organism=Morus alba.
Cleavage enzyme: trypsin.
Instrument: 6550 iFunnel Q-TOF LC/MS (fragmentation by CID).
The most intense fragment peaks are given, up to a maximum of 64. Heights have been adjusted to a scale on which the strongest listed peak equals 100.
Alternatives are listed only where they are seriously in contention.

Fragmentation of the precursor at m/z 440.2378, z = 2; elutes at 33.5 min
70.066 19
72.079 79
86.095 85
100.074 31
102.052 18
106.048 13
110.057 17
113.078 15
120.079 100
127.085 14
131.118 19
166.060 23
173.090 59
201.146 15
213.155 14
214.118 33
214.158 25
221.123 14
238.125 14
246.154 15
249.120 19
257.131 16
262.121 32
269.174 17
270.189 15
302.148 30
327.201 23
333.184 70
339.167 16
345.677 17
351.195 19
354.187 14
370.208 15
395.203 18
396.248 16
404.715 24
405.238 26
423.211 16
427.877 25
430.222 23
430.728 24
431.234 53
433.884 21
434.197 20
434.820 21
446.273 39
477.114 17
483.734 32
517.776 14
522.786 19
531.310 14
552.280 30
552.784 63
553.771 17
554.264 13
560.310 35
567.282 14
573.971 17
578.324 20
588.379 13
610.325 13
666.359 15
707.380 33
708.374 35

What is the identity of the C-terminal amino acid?
It is arginine (R).

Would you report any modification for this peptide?
No, none.

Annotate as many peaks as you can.
imm(F) 120.079 | imm(L/I) 86.095 | y3 333.184 | b2 173.090 | precursor-H2O(2+) 431.234 | y4 446.273 | y5 560.310 | y6 707.380 | b3-H2O 302.148 | y7(2+) 404.715 | b4 434.197 | y6-NH3(2+) 345.677 | y2 246.154 | y6(2+) 354.187

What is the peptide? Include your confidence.
ATFNLSAR - confident, 99%

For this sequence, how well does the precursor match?
0.0 ppm, based on a calculated m/z of 440.2378.

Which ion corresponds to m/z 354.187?
That peak, m/z 354.187, is y6(2+): the last 6 residues (FNLSAR), charge 2+.

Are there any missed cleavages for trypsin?
No.

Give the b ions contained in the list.
b2 and b4.